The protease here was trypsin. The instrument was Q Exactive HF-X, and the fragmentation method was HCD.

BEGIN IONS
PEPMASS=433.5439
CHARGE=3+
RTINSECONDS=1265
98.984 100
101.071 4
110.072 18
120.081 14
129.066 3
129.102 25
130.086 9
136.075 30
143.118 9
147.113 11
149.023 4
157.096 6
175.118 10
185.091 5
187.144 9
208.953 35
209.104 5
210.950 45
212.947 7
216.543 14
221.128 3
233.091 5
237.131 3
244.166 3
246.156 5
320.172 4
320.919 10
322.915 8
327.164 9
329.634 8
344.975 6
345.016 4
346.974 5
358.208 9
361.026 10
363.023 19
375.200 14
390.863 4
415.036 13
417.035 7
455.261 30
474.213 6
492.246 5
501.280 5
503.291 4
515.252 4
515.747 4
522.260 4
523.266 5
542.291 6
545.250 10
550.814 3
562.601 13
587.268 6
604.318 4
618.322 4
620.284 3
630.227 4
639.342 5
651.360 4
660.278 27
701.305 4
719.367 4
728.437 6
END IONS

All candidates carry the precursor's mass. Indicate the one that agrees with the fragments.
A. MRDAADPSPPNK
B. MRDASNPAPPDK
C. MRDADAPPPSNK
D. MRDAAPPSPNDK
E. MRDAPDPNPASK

Answer: A (MRDAADPSPPNK).

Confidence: 0.99
Peak assignments:
147.11,y1
358.21,y3
455.26,y4
542.29,y5
639.34,y6
320.17,y6(2+)
474.21,b4
545.25,b5
660.28,b6
129.10,y1-18
130.09,y1-17